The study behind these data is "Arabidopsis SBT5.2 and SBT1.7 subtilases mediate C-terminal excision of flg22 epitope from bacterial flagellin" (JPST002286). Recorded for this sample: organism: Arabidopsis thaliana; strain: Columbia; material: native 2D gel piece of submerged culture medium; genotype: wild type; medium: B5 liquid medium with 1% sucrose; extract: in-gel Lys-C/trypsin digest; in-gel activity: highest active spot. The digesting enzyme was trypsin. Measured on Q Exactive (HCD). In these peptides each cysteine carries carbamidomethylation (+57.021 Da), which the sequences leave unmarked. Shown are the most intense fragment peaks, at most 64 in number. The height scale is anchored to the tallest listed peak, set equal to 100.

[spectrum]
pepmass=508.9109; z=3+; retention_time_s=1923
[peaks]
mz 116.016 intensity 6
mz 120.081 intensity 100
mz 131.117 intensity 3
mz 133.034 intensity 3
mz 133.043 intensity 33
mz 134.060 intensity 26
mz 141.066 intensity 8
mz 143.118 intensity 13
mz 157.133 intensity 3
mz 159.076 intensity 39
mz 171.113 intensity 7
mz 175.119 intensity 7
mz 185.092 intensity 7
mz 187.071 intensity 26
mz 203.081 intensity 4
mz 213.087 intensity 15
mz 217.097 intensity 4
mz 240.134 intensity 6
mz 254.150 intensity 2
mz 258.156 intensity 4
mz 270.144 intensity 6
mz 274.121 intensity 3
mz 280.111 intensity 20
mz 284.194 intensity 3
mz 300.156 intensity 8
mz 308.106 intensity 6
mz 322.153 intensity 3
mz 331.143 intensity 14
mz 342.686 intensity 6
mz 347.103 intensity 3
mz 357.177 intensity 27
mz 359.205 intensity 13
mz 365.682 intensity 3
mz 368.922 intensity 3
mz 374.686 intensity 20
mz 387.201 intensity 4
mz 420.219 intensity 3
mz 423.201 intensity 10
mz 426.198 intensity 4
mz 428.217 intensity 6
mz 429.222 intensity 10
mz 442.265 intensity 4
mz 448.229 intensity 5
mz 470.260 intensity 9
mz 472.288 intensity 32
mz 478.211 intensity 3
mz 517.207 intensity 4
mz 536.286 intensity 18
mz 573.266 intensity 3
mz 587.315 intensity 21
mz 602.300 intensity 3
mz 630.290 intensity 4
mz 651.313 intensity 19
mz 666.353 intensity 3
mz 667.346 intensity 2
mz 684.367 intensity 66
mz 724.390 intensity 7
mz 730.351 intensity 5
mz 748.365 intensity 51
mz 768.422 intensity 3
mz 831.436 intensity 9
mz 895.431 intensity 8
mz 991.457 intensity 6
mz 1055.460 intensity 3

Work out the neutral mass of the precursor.
The neutral mass is 1523.711 Da, from (m/z − 1.00728) × 3.

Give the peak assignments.
imm(F) = 120.08; imm(C(cam)) = 133.04; LG-28 internal = 143.12; a2 = 159.08; LG internal = 171.11; y1 = 175.12; PD-28 internal = 185.09; b2 = 187.07; PD internal = 213.09; y2-64 = 258.16; IC internal = 274.12; CF-28 internal = 280.11; LGI internal = 284.19; b3 = 300.16; CF internal = 308.11; y2 = 322.15; GIC internal = 331.14; y6-64^2 = 342.69; b4 = 357.18; y3-64 = 359.21; y6-18^2 = 365.68; y6^2 = 374.69; y3 = 423.20; a5 = 442.27; b5 = 470.26; y4-64 = 472.29; GICF internal = 478.21; y4 = 536.29; y5-64 = 587.32; a6 = 602.30; b6 = 630.29; y5 = 651.31; y6-64 = 684.37; y6-18 = 730.35; y6 = 748.37; y7-64 = 831.44; y7 = 895.43; y8 = 1055.46

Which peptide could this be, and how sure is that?
DALGICFPDLTM[+15.9949]R
Reliability: 99%
Alternative assignments: none in contention

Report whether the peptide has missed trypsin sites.
No site was missed.